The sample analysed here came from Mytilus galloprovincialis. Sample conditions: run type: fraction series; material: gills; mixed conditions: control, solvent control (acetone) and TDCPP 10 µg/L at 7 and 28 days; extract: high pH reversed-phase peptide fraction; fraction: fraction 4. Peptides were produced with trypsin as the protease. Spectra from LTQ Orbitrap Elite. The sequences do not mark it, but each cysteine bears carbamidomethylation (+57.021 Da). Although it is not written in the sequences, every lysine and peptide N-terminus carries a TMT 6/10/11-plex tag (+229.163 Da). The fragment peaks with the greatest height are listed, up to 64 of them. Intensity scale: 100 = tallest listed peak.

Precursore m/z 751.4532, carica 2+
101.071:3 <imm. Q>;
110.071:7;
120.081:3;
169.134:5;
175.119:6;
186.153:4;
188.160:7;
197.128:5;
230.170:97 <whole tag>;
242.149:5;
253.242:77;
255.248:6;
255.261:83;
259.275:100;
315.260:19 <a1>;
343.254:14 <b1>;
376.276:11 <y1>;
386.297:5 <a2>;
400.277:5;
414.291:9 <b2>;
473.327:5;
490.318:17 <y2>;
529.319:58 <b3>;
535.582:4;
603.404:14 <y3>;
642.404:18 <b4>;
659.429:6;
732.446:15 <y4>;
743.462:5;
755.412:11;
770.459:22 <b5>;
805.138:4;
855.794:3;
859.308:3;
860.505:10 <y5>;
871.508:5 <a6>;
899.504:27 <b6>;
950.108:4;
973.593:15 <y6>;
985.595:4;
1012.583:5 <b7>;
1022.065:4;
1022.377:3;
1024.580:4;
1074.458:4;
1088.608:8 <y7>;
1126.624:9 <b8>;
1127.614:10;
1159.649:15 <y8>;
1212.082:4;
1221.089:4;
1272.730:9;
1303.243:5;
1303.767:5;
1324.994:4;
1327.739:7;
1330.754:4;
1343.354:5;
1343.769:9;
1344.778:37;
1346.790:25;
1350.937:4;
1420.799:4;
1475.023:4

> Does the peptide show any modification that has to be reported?
No modification to report.

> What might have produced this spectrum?
1. IADLQELNK - 99%

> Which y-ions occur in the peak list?
y1, y2, y3, y4, y5, y6, y7 and y8.

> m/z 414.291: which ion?
The m/z 414.291 peak is b2, meaning the first 2 residues (IA), charge 1+.

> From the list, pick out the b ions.
b1, b2, b3, b4, b5, b6, b7 and b8.

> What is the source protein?
Nesprin-1 (MGAL_10B092269, A0A8B6GHV0), residues 2273 to 2281 (other genes whose proteins hold it: 1).